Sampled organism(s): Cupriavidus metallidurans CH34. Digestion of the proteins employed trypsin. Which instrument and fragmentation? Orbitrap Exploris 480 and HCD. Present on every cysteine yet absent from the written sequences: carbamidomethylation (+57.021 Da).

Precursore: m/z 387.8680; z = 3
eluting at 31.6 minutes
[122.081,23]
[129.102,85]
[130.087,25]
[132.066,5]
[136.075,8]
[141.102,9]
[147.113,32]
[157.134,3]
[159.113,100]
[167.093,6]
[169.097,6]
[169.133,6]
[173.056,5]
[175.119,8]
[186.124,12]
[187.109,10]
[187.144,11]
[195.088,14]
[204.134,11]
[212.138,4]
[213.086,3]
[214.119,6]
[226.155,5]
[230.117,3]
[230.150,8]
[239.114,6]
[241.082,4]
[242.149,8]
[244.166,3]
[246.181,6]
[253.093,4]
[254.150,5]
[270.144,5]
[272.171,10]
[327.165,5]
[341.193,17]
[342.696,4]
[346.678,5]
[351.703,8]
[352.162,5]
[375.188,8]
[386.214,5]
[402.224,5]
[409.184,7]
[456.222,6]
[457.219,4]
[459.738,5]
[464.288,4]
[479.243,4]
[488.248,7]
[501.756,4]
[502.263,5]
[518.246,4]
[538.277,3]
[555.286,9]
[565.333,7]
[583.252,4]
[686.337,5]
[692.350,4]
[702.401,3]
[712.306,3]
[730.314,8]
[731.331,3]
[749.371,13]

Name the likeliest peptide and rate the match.
SVGN(+0.98)THTAFVK (99%)

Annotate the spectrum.
129.102: y1-H2O
130.087: y1-NH3
147.113: y1
159.113: a2
169.097: b2-H2O
187.109: b2
246.181: y2
342.696: y6-H2O++
351.703: y6++
402.224: y7++
457.219: int HTAF
459.738: y8++
464.288: y4
479.243: y9-H2O++
488.248: y9++
565.333: y5
702.401: y6

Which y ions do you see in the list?
y1, y2, y4, y5, y6, y7, y8 and y9.